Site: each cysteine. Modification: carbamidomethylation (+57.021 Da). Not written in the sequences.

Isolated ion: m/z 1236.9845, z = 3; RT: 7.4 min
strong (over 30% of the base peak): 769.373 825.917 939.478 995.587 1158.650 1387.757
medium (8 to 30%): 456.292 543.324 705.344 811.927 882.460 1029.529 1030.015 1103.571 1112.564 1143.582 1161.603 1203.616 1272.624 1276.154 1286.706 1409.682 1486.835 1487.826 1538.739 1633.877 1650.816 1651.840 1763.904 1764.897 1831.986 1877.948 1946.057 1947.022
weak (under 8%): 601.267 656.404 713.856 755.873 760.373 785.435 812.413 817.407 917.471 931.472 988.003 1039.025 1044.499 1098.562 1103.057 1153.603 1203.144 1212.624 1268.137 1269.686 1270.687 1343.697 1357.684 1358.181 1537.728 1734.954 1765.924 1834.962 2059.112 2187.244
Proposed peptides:
* LLAEAFDHFVEHQLINPTFVTQYPIEISPLAR [99%]
Modifications: none
Formula: C174H262N42O48
Calculated mass: 3707.9352 Da
Share of listed intensity explained: 84%
Bonds covered: 18 of 31
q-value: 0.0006
Source protein: Lysine--tRNA ligase (lysS, P56126)
Protein positions: 358-389
Protein's organism: Helicobacter pylori
Observed mass: 3707.932 Da
Order not fixed by the main ion series: L1-F9, P24-E26, P29-R32
Matched peaks: y4 (456.292), y5 (543.324), y6 (656.404), b12 2+ (705.344), b13 2+ (769.373), b14-NH3 2+ (817.407), b14 2+ (825.917), b15 2+ (882.460), b16 2+ (939.478), b17 2+ (988.003), y9 (995.587), b18-H2O 2+ (1029.529), b18-NH3 2+ (1030.015), b9 (1044.499), b19-H2O 2+ (1103.057), b10 (1143.582), y10 (1158.650), b20 2+ (1161.603), b21-NH3 2+ (1203.616), y11-NH3 (1269.686), y11-NH3 isotope (1270.687), b11 (1272.624), b22 2+ (1276.154), y11 (1286.706), b23 2+ (1357.684), b23 2+ isotope (1358.181), y12 (1387.757), b12 (1409.682), y13 (1486.835), y13 isotope (1487.826), b13 (1537.728), b13 isotope (1538.739), y14 (1633.877), b14 (1650.816), y15 (1734.954), b15 (1763.904), b15 isotope (1764.897), y16 (1831.986), b16 (1877.948), y17 (1946.057), y18 (2059.112)

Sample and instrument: Sample conditions: organism: Helicobacter pylori. The sample was digested using trypsin.